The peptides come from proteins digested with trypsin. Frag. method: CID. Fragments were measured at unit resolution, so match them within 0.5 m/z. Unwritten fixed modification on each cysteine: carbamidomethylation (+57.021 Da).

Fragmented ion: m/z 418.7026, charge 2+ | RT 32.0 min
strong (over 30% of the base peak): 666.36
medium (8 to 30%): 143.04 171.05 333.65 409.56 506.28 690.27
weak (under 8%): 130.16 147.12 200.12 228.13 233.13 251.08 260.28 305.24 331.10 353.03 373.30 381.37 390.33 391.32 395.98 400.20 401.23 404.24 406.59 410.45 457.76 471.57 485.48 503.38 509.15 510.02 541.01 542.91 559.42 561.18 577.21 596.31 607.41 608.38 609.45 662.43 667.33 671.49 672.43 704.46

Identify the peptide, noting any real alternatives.
QMMDALK [highly likely, 95%]

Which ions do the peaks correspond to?
147.12,y1
331.10,y3
373.30,b3-H2O
409.56,prec-H2O^2
506.28,b4
672.43,b6-H2O
690.27,b6

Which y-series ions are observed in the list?
y1 and y3.

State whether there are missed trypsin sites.
No site was missed.

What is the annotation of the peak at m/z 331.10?
That's y3 at m/z 331.10, in other words the last 3 residues (ALK), charge 1+.

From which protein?
Protein RibT (ribT, P17622), residues 85 to 91.